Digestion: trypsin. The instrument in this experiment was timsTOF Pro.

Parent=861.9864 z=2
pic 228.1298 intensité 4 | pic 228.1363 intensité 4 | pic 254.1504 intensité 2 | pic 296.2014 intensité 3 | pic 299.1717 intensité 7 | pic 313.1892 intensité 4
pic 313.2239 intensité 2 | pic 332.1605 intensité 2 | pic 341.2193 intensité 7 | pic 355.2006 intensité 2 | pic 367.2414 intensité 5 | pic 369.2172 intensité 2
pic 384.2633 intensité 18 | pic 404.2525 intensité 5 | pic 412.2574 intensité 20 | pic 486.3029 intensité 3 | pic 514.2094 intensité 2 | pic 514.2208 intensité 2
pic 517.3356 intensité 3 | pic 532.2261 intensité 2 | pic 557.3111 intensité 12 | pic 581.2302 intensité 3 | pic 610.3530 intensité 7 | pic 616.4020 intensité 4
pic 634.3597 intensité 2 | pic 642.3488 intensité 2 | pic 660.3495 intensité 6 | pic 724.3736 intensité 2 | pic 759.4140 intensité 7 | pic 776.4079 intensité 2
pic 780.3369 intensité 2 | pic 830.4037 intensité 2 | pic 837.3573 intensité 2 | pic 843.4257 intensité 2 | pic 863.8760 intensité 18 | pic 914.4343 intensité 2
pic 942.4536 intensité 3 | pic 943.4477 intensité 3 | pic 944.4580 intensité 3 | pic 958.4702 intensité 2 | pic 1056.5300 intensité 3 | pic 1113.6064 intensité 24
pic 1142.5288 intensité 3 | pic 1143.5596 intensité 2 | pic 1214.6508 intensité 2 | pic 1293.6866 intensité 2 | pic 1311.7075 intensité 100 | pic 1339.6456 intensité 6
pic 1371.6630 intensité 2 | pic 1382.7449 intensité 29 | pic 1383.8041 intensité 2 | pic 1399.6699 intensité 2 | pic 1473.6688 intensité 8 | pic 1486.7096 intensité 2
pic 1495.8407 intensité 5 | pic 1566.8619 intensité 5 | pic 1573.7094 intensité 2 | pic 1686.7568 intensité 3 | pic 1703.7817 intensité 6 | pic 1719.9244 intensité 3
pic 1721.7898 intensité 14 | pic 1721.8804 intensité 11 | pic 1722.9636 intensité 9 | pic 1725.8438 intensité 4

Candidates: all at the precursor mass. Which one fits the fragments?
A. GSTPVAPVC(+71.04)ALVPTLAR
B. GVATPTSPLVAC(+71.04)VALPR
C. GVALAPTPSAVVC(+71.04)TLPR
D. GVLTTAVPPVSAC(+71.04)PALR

C = GVALAPTPSAVVC(+71.04)TLPR.

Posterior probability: 0.99
Annotation:
228.14  b3
313.22  a4
341.22  b4
384.26  a5
412.26  b5
486.30  y4
557.31  y10++
610.35  b7
642.35  y5-H2O
660.35  y5
759.41  y6
1113.61  y10
1214.65  y11
1293.69  y12-H2O
1311.71  y12
1382.74  y13
1495.84  y14
1566.86  y15
1722.96  parent